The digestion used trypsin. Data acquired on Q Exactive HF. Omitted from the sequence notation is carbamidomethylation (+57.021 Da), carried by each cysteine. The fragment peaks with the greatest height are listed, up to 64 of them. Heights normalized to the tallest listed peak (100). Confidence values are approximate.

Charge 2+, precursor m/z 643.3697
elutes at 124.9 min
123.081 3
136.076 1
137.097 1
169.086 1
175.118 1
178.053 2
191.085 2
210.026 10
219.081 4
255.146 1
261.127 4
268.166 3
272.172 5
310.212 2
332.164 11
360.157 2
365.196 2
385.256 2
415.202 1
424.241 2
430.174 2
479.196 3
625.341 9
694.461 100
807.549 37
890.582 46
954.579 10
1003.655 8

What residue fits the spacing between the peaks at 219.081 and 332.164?
The gap amounts to 113.083; the matching residue is leucine or isoleucine (L/I) at residue mass 113.084.

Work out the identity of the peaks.
y1 +R = 175.12 | y2 +P = 272.17 | y3 +I = 385.26 | y6 +PLV = 694.46 | y7 +L = 807.55 | y8 +M(+15.99) = 954.58 | b2 +M(+15.99)A = 219.08 | b3 +I = 332.16 | b4 +M(+15.99) = 479.20 | y2-NH3 = 255.15 | y8-CH4SO = 890.58 | b3-CH4SO = 268.17 | b4-CH4SO = 415.20 | b6-CH4SO = 625.34 | a2 = 191.09 | int IM(+15.99) = 261.13 | int PLV = 310.21

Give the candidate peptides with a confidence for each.
M(+15.99)AIM(+15.99)LPLVIPR - firm, 99%